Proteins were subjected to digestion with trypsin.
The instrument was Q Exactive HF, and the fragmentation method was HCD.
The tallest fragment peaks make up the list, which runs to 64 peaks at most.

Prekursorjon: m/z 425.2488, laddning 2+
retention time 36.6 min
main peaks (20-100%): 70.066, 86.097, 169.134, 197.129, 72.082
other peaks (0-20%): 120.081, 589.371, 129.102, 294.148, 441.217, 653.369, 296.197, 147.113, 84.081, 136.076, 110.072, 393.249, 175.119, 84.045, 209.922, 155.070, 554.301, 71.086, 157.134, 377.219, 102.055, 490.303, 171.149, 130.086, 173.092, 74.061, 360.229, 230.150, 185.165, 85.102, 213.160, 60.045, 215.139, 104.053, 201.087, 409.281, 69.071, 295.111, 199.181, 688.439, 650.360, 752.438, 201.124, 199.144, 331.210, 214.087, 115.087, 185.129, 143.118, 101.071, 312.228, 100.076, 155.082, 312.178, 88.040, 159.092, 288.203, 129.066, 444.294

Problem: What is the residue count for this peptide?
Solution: It has 7 residues.

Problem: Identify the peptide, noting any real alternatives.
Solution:
1. PVVLFM[Oxidation]K (0.99)

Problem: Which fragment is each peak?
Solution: 70.066 [immonium P] | 72.082 [immonium V] | 84.081 [immonium K-NH3] | 86.097 [immonium L/I] | 104.053 [immonium M] | 120.081 [immonium F] | 129.102 [y1-H2O] | 130.086 [y1-NH3] | 147.113 [y1] | 169.134 [a2] | 171.149 [int(VV-CO)] | 185.165 [int(VL-CO)] | 197.129 [b2] | 199.144 [int(VV)] | 213.160 [int(VL)] | 230.150 [y2-CH4SO] | 294.148 [y2] | 295.111 [int(FM[Oxidation])] | 296.197 [b3] | 312.228 [int(VVL)] | 360.229 [int(VLF)] | 377.219 [y3-CH4SO] | 393.249 [prec-CH4SO^2] | 409.281 [b4] | 441.217 [y3] | 490.303 [y4-CH4SO] | 554.301 [y4] | 589.371 [y5-CH4SO] | 653.369 [y5] | 688.439 [y6-CH4SO] | 752.438 [y6]

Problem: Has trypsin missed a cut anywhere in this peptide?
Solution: No missed sites.

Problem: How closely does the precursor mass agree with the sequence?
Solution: Referenced to the computed m/z of 425.2488, the error is +0.1 ppm.

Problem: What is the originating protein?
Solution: Glutaredoxin (H16_A3343, Q0K6F9), residues 37 to 43; number of other genes with the same peptide: 1.

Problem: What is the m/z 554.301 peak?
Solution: What appears at m/z 554.301 is y4, namely the last 4 residues (LFMK), charge 1+.